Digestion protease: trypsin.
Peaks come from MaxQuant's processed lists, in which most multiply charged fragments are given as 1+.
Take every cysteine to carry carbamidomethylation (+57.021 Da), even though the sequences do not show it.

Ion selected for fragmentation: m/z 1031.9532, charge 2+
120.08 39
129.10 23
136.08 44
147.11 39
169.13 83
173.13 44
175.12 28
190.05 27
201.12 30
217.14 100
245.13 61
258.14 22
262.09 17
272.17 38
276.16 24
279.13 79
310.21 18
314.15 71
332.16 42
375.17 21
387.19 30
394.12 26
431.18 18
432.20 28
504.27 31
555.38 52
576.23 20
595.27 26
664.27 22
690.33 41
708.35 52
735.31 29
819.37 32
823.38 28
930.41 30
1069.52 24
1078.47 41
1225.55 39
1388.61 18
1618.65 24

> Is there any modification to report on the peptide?
No modification to report.

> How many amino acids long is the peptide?
It contains 17 residues.

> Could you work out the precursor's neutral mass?
The calculation (m/z − 1.00728) × 2 returns 2061.892 Da.

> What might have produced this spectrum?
{"IMSIDDYFMQEGEVEEK": "99%"}

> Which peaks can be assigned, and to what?
120.08 (F immonium) | 129.10 (y1-18) | 136.08 (Y immonium) | 147.11 (y1) | 173.13 (int(SI-28)) | 201.12 (int(SI)) | 217.14 (a2) | 245.13 (b2) | 258.14 (y2-18) | 276.16 (y2) | 314.15 (b3-18) | 332.16 (b3) | 387.19 (y3-18) | 394.12 (int(DDY)) | 431.18 (int(SIDD)) | 504.27 (y4) | 690.33 (y6) | 819.37 (y7) | 930.41 (y8-17) | 1078.47 (y9) | 1225.55 (y10) | 1388.61 (y11) | 1618.65 (y13)

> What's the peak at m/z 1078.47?
The ion y9 gives the peak at m/z 1078.47; it corresponds to the last 9 residues (MQEGEVEEK), charge 1+.

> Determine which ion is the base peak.
The annotation at m/z 217.14 is a2, which stands for the first 2 residues (IM), charge 1+, minus CO.

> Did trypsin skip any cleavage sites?
No missed sites.

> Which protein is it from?
YLP motif-containing protein 1 (LOC118267444, A0A9R0EIS7, Spodoptera frugiperda), residues 974 to 990; number of other genes with the same peptide: 1.